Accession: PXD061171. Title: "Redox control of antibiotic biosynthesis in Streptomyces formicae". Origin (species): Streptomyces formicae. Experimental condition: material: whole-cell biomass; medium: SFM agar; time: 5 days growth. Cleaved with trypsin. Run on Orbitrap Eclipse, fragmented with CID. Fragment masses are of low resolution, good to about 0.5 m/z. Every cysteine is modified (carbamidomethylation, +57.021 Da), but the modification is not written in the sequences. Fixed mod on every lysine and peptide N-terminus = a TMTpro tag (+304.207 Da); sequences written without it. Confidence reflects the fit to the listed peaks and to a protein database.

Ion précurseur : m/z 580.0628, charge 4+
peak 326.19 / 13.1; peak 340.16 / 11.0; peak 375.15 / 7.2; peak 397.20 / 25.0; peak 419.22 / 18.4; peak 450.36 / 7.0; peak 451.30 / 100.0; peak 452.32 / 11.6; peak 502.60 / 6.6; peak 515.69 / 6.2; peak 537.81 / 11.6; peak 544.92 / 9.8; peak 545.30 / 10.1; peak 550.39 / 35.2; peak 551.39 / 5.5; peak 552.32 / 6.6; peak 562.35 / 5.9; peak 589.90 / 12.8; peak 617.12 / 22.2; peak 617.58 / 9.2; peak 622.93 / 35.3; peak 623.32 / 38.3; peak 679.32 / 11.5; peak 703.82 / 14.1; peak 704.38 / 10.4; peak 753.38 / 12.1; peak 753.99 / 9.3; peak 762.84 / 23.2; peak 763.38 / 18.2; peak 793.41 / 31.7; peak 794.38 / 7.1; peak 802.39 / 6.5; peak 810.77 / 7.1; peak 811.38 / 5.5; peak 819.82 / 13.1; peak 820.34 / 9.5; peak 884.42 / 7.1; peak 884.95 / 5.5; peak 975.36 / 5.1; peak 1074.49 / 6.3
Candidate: NPYNPSAETGAVDFVK
P(correct): 0.90
Chemical formula: C92[13C]14H163N21[15N]4O32
Precursor error: -1.1 ppm
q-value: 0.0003
From protein: Outer membrane stress sensor protease DegS (KY5_2774, A0A291Q840)
Protein positions: 171-186
Order taken from the database: P2-Y3, P5-A11, D13-F14
Assigned peaks: y1+ = 451.30, y2+ = 550.39, y12++ = 762.84, y13++ = 819.82, b1+ = 419.22, b3+ = 679.32, b4+ = 793.41, b4++ = 397.20, b11++ = 703.82, b12++ = 753.38, b14++ = 884.42, y1+ M+1 = 452.32, y2+ M+1 = 551.39